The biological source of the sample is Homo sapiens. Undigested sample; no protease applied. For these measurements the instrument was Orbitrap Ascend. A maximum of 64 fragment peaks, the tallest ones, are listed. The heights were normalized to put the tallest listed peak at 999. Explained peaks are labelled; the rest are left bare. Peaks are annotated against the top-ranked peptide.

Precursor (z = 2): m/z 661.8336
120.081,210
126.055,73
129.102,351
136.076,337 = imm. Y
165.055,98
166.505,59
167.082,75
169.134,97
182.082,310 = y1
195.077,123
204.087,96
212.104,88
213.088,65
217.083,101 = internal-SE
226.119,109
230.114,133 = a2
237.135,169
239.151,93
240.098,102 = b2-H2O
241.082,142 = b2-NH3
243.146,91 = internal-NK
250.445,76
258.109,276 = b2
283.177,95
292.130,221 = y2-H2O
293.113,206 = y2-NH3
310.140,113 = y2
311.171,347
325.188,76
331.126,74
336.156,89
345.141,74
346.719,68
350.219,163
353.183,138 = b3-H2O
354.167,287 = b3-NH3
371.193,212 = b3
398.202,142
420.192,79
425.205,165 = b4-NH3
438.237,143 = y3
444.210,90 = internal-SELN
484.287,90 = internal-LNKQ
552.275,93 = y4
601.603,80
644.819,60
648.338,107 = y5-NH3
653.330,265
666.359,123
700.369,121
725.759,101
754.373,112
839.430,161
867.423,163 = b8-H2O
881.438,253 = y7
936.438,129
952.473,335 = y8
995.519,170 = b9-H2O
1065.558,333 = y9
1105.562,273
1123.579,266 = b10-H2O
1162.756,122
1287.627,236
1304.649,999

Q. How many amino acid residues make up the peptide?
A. 11 residues long.

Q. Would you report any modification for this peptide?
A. No, there is none to report.

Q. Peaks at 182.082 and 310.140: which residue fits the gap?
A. For a gap of 128.058, the match is glutamine (Q), with residue mass 128.059.

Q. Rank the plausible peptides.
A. QELASELNKQY (near certain, 99%)

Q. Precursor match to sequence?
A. Since the calculated m/z is 661.8330, the error works out to +0.9 ppm.

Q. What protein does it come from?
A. Chromodomain-helicase-DNA-binding protein 2 (CHD2, O14647), residues 367 to 377.